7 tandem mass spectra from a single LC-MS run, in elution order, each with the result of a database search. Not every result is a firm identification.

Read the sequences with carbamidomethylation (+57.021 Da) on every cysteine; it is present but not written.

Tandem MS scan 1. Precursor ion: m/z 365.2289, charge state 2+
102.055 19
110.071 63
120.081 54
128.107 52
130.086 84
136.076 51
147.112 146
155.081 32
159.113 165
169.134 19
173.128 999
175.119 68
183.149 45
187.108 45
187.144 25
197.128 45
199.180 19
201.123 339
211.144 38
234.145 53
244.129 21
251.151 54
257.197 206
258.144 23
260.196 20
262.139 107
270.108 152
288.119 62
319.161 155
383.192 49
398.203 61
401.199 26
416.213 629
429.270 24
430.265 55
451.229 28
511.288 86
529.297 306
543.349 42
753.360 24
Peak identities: y1-NH3 = 130.086; y1 = 147.112; a2 = 159.113; b2 = 187.108; y2 = 234.145; y4 = 430.265; y5 = 543.349
Proposed peptide: SVLPVSK (0.60); alternatively anything else (0.40)

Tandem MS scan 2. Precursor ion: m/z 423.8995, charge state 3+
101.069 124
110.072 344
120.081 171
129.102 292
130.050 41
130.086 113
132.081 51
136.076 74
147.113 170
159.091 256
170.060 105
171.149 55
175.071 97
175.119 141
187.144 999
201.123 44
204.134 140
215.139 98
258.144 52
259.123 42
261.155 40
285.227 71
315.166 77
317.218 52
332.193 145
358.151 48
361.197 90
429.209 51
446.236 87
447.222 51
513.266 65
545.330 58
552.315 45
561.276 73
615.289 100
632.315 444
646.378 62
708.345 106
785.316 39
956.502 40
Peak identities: imm F = 120.081; y1-H2O = 129.102; y1-NH3 = 130.086; imm Y = 136.076; y1 = 147.113; a2 = 171.149; y2 = 204.134; y3 = 261.155; y5 = 552.315
Proposed peptide: VVEGSFVYKGGK (0.80); alternatively anything else (0.20)

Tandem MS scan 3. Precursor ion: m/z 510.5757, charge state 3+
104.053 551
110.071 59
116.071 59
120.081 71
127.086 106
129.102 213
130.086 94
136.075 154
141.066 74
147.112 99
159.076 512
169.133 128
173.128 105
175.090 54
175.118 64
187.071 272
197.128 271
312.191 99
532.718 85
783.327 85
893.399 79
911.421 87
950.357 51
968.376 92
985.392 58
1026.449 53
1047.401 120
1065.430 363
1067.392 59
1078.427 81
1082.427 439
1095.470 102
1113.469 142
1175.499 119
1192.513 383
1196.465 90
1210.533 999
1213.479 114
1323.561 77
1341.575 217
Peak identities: -
Proposed peptide: no peptide assigned

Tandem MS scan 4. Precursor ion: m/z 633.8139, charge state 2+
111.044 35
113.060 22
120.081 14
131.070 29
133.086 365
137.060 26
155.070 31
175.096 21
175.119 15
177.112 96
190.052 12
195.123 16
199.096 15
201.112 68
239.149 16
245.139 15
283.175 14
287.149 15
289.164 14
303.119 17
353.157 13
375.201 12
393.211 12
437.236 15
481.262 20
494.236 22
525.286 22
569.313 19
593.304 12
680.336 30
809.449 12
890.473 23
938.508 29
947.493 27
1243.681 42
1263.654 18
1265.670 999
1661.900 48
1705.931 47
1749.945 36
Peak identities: -
Proposed peptide: no peptide assigned

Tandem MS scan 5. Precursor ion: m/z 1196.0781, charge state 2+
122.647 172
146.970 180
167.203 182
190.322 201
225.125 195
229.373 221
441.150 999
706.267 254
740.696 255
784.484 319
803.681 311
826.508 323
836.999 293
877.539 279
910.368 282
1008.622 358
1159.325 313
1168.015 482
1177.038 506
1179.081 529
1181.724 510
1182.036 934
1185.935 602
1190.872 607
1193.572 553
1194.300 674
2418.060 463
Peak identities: -
Proposed peptide: unidentified

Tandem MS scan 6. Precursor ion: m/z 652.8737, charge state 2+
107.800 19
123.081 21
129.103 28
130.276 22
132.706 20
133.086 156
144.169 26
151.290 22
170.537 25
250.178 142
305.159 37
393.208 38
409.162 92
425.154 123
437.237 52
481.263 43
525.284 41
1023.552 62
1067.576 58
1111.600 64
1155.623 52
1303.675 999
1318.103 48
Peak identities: -
Proposed peptide: unassigned

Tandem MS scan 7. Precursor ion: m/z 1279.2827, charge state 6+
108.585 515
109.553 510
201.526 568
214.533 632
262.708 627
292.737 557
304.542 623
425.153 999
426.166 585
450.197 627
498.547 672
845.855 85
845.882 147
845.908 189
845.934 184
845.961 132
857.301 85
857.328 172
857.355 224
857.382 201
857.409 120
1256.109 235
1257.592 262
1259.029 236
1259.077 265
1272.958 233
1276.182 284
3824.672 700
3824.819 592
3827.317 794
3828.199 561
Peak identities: -
Proposed peptide: not identified

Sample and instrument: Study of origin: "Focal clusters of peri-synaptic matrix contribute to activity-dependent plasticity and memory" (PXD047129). Taxonomy: Mus musculus. The study asks whether activity-dependent remodelling of peri-synaptic extracellular matrix carrying CS56 chondroitin sulfate glycoepitopes contributes to synaptic plasticity and memory in mice. CS56 co-immunoprecipitation from synaptosomal and light membrane fractions was analysed by in-gel digestion and LC-MS/MS to identify CS56-carrying or CS56-binding synaptic proteins. Proteolysis was carried out with trypsin. The instrument was Q Exactive HF.